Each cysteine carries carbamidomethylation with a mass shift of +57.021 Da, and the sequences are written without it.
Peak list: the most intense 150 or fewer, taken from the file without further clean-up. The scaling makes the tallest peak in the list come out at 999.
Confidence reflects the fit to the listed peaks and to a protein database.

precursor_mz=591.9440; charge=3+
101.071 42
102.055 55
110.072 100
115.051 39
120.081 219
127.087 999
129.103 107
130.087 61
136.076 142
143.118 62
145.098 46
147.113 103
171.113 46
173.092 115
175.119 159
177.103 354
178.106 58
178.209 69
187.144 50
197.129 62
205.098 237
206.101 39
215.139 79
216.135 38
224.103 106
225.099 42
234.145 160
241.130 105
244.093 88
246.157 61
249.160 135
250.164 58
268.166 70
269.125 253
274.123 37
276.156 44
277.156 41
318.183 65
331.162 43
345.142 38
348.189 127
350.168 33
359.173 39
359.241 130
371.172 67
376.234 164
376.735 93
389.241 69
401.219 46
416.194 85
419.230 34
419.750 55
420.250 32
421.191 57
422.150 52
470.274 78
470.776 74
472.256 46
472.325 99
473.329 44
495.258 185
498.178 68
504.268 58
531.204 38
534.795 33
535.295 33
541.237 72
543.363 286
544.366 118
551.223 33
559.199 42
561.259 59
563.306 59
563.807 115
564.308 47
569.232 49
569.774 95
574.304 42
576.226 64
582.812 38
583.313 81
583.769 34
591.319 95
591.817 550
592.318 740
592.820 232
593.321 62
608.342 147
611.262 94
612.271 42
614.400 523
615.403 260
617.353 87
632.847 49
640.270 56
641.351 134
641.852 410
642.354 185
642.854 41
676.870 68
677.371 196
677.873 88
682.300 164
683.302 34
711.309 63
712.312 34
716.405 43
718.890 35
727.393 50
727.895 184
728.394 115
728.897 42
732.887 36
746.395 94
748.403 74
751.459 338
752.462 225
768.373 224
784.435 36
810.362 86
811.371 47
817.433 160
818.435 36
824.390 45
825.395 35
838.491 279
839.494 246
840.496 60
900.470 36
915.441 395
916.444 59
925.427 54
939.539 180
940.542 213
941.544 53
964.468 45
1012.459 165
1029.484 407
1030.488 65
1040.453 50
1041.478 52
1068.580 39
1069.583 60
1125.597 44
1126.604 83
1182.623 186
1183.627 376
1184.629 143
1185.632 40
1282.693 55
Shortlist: no confident match

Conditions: The sample originates from Borreliella burgdorferi. Sample conditions: run type: fraction series; strain: B31-5A4; extract: total proteome, high pH reversed-phase fractionation; fraction: fraction 10.